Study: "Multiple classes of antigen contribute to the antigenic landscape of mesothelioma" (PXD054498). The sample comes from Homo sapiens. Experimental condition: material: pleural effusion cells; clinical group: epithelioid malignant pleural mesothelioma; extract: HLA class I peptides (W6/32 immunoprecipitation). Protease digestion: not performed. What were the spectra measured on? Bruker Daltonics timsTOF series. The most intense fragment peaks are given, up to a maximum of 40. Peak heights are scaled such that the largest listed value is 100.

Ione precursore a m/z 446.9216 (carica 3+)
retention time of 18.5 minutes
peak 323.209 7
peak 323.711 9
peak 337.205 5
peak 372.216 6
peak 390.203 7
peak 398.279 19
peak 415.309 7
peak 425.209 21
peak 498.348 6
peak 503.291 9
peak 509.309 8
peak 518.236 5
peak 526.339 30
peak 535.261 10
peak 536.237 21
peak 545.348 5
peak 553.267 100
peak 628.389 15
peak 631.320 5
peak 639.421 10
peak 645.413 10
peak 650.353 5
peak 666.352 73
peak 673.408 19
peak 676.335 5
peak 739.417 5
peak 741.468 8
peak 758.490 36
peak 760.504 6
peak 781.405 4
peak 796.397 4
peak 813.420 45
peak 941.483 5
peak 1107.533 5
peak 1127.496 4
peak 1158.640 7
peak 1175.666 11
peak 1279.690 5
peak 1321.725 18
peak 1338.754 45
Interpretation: RIKQFLQSRY
Certainty: high, 99%
Precursor error: -10.3 ppm
Backbone bonds with an ion: 5 of 9
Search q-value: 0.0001
Protein: Signal transducer and activator of transcription 3 (STAT3, P40763)
Precursor neutral mass: 1337.743 Da
Residues the ladder does not order: R1-K3, S8-Y10
What each peak is:
337.205,b5++
398.279,b3
425.209,y3
498.348,a4
509.309,b4-NH3
526.339,b4
535.261,y4-H2O
536.237,y4-NH3
553.267,y4
645.413,a5
666.352,y5
673.408,b5
796.397,y6-NH3
813.420,y6
941.483,y7
1338.754,prec